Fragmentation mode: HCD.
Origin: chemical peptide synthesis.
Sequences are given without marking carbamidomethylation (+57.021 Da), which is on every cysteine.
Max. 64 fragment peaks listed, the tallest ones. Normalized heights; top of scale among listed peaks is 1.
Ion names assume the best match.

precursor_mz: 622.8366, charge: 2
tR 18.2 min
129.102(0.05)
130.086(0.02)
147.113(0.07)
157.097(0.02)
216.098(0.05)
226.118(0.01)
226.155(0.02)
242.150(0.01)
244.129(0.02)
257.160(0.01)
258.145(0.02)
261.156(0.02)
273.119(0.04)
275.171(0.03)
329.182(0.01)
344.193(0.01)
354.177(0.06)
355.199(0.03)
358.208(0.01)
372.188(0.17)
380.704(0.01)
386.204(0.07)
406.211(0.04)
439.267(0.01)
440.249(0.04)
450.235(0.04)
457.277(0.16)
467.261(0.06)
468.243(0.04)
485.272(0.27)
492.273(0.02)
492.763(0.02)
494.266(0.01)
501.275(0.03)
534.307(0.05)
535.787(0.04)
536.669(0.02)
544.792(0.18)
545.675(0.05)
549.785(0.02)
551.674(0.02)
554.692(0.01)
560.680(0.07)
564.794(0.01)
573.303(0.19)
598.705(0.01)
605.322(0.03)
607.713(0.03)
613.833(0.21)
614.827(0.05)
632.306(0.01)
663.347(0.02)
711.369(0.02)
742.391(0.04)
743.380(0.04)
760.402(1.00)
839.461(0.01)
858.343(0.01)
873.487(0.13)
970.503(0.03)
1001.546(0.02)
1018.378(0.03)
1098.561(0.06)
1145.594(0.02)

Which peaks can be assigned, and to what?
147.11 → y1 +K
275.17 → y2 +Q
406.21 → y3 +M
534.31 → y4 +K
663.35 → y5 +E
760.40 → y6 +P
380.70 → y6²⁺
873.49 → y7 +I
1001.55 → y8 +Q
501.28 → y8²⁺
544.79 → y9²⁺ +S
1145.59 → y10 +G
573.30 → y10²⁺
157.10 → b2 +VG
244.13 → b3 +S
372.19 → b4 +Q
485.27 → b5 +I
711.37 → b7 +PE
839.46 → b8 +K
970.50 → b9 +M
1098.56 → b10 +Q
549.79 → b10²⁺
130.09 → y1-NH3
257.16 → y2-H2O
258.15 → y2-NH3
742.39 → y6-H2O
743.38 → y6-NH3
492.27 → y8-H2O²⁺
492.76 → y8-NH3²⁺
535.79 → y9-H2O²⁺
564.79 → y10-NH3²⁺
226.12 → b3-H2O
354.18 → b4-H2O
467.26 → b5-H2O
468.24 → b5-NH3
129.10 → a2
344.19 → a4
457.28 → a5
613.83 → p-H2O²⁺
216.10 → internal SQ
242.15 → internal QI
273.12 → internal GSQ
329.18 → internal SQI
355.20 → internal PEK
386.20 → internal GSQI

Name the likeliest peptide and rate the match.
- VGSQIPEKMQK [firm]

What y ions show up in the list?
y1, y2, y3, y4, y5, y6, y7, y8, y9 and y10.